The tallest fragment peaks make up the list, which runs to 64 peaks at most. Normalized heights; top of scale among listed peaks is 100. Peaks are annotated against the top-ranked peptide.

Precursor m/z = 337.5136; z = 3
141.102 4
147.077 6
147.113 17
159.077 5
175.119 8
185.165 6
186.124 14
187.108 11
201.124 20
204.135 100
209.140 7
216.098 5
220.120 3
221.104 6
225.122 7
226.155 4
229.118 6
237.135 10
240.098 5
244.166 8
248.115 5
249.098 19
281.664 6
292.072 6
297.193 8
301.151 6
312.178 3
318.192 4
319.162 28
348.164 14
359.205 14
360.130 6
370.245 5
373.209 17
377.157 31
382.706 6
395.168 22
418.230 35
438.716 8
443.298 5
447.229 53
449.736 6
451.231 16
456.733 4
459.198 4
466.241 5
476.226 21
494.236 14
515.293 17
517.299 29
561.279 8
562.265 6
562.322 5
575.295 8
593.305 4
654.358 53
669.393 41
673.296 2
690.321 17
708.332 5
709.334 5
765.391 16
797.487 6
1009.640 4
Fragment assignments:
147.113 y1
204.135 y2
319.162 y3
418.230 y4
517.299 y5
654.358 y6
229.118 b2
494.236 b4
593.305 b5
186.124 y2-H2O
187.108 y2-NH3
301.151 y3-H2O
765.391 y7-NH3
382.706 y7-H2O(2+)
447.229 y8-H2O(2+)
476.226 b4-H2O
575.295 b5-H2O
201.124 a2
466.241 a4
209.140 HV-CO internal
237.135 HV internal
377.157 EQH-H2O internal
395.168 EQH internal
451.231 HVVD internal
Proposed sequence: VEQHVVDGK
How sure: high
Runners-up: n/a
Precursor mass error: -0.3 ppm
Intensity explained: 63%
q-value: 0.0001
Protein's organism: Mus musculus
Precursor neutral mass: 1009.519 Da
Order not fixed by the main ion series: V1-E2

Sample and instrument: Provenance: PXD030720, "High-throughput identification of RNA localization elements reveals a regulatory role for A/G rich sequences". The sample comes from Mus musculus. The sample: material: RNA pull-down eluate from differentiated neuronal cell lysate; extract: desthiobiotinylated RNA affinity purification. Proteolysis: trypsin. Analysis was carried out on Q Exactive HF. Fragment m/z values are singly charged equivalents where a charge could be assigned, and as recorded otherwise.